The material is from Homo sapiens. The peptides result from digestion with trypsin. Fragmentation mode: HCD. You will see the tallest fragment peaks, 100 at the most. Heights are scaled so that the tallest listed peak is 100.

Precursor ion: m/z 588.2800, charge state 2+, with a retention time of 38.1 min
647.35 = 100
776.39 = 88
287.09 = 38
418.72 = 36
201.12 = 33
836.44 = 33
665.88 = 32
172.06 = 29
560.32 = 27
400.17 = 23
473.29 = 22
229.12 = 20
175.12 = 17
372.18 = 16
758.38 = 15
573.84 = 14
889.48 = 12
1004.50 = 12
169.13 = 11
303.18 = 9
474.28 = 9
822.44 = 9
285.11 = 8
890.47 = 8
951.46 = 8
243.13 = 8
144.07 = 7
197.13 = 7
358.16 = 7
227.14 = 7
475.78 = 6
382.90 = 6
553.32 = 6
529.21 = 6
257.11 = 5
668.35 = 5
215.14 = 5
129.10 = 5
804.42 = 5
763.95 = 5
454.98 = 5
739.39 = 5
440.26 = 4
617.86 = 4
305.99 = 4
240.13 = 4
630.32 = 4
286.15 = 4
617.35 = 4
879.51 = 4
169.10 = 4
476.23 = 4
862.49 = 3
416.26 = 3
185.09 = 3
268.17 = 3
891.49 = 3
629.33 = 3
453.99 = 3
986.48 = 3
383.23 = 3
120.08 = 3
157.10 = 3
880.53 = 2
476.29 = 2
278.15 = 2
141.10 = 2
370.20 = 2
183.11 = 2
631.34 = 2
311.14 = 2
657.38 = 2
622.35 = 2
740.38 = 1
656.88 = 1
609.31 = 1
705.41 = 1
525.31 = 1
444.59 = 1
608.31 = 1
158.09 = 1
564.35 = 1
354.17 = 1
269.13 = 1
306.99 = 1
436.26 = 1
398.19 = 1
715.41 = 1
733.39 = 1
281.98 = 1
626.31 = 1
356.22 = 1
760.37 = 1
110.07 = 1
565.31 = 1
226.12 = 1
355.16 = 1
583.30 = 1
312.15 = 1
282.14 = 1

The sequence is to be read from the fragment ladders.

Since the precursor at m/z 588.2800 has charge 2+, its neutral mass is 1174.545 Da.

y ladder, starting at 19.018 for water plus a proton, read from the C-terminus:
y1 175.12: +156.10 = R
y2 303.18: +128.06 = Q
y3 416.26: +113.08 = L/I
y4 473.29: +57.03 = G
y5 560.32: +87.03 = S
y6 647.35: +87.03 = S
y7 776.39: +129.04 = E
y8 889.48: +113.09 = L/I
y9 1004.50: +115.02 = D
Remaining mass between the last y ion and MH+: 171.05 = a gap (could be G + N, in either order)

From the N-terminus, the b series, with one proton (1.007) as its origin:
b? 172.06: +171.05 = a gap (could be G + N, in either order)
b? 287.09: +115.03 = D
b? 400.17: +113.08 = L/I
b? 529.21: +129.04 = E

That gives <gap 171.05>DLESSGLQR; these steps do not settle the rest. Mass does not tell L from I, so L stands for either.

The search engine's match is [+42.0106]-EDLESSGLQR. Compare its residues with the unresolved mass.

171.05 Da is [+42.0106]-E, whose residues add up to 171.053.
Its calculated mass is 1174.547 Da, and the precursor gives 1174.545.

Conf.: 99%
Identified fragments:
| m/z | ion |
|---|---|
| 647.35 | y6 |
| 776.39 | y7 |
| 287.09 | b2 |
| 201.12 | int. DL-CO |
| 172.06 | b1 |
| 560.32 | y5 |
| 400.17 | b3 |
| 473.29 | y4 |
| 229.12 | int. DL |
| 175.12 | y1 |
| 372.18 | a3 |
| 758.38 | y7-H2O |
| 889.48 | y8 |
| 1004.50 | y9 |
| 303.18 | y2 |
| 243.13 | int. LE |
| 144.07 | a1 |
| 358.16 | int. DLE |
| 529.21 | b4 |
| 215.14 | int. LE-CO |
| 630.32 | y6-NH3 |
| 286.15 | y2-NH3 |
| 416.26 | y3 |
| 629.33 | y6-H2O |
| 158.09 | y1-NH3 |